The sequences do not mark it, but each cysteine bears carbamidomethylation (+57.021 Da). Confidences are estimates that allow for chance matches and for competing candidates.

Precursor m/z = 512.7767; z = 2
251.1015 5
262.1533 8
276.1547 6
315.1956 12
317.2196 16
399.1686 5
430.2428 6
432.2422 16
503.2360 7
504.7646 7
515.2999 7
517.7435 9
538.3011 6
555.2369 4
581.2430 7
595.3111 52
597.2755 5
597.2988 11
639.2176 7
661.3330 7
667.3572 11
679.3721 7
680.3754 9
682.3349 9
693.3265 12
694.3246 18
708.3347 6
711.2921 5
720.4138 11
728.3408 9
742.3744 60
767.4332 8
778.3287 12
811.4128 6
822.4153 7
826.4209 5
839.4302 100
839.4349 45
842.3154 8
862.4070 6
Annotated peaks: 317.2196 is y3 +AVK, 432.2422 is y4 +D, 742.3744 is y6 +YF, 708.3347 is b6
Interpretation: KPGYFDAVK
Estimated confidence: uncertain, 45%
Other contenders: KGPYFDAVK [uncertain, 45%]
Two adjacent residues could be the other way round.

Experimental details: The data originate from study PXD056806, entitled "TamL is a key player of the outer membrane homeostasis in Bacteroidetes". Sample organism: Flavobacterium johnsoniae. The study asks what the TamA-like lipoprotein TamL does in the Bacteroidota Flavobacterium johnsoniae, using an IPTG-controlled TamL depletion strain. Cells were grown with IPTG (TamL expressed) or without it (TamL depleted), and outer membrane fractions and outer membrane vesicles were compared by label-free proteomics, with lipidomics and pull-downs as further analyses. Sample conditions: medium: CYE medium. Protease: trypsin. Tandem mass spectra were obtained on timsTOF Pro.